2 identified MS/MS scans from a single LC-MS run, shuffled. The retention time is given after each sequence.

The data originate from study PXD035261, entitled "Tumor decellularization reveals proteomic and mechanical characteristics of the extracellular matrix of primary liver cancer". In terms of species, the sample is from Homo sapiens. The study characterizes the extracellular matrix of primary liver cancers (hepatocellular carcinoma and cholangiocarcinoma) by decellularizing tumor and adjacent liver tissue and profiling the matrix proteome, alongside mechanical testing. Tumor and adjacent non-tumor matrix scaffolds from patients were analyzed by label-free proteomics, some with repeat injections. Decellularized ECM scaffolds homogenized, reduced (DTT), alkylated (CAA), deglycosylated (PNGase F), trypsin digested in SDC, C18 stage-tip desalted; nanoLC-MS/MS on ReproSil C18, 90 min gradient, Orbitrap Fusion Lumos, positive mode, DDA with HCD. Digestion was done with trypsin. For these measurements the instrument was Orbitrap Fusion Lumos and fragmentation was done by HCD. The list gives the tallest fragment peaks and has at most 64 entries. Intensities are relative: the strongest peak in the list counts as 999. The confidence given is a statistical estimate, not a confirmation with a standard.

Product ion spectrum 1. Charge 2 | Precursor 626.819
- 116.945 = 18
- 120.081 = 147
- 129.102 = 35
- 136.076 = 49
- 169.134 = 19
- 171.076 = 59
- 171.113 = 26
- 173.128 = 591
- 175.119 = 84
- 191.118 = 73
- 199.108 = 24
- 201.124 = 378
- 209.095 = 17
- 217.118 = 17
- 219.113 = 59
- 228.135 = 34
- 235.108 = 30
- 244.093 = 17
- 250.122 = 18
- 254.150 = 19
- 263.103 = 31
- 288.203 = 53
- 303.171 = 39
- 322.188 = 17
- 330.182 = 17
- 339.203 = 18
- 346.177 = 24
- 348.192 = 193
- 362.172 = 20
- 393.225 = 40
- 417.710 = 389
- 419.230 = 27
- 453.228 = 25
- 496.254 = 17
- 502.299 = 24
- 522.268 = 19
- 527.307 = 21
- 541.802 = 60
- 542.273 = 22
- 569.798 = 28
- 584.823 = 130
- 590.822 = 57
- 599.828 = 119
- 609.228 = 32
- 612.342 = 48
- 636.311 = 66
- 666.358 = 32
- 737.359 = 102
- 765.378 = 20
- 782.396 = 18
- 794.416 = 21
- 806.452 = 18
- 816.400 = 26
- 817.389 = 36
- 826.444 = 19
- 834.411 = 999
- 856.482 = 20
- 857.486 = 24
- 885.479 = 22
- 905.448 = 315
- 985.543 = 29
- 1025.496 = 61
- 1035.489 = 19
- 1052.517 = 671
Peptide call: TVFAPTNEAFR [confident, 99%]
Annotation:
ion	m/z
y1 +R	175.119
y2 +F	322.188
y3 +A	393.225
y4 +E	522.268
y5 +N	636.311
y6 +T	737.359
y7 +P	834.411
y7++	417.710
y8 +A	905.448
y8++	453.228
y9 +F	1052.517
b2 +TV	201.124
b3 +F	348.192
b4 +A	419.230
y7-H2O	816.400
y7-NH3	817.389
y9-NH3	1035.489
b3-H2O	330.182
a2	173.128
int PT-CO	171.113
int FA-CO	191.118
int PT	199.108
int FA	219.113
int NE	244.093
F immonium	120.081
Retention time: 37.4 min

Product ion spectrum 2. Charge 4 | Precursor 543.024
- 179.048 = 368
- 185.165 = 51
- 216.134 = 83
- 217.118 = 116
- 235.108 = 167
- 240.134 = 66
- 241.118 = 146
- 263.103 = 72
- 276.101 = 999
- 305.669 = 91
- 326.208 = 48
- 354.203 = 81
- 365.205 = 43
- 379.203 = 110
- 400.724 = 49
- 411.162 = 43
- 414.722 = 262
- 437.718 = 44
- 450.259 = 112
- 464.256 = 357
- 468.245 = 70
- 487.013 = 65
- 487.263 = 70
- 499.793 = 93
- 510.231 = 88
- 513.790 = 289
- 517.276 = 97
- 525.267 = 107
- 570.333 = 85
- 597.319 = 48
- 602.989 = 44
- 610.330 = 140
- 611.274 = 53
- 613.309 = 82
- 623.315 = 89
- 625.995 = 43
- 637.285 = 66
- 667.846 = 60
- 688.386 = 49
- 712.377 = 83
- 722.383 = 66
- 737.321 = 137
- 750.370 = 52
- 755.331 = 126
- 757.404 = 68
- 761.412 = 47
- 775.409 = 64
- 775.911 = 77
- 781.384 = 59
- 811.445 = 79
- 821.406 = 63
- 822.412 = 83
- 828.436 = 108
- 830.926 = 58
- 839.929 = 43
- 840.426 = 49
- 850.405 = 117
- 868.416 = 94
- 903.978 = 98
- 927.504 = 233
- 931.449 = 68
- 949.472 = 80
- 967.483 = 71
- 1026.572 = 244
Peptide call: SKGTVHFAVVITDGHVTGSPC[Carbamidomethyl] [confident, 99%]
Annotation:
ion	m/z
y1 +C[Carbamidomethyl]	179.048
y2 +P	276.101
b2 +SK	216.134
b6	610.330
b6++	305.669
b7 +F	757.404
b7++	379.203
b8 +A	828.436
b8++	414.722
b9 +V	927.504
b9++	464.256
b10 +V	1026.572
b10++	513.790
b11++ +I	570.333
b15++	775.409
b15+++	517.276
b18++ +VTG	903.978
b18+++	602.989
int TDGH	411.162
b15++ isotope	775.911
Retention time: 38.0 min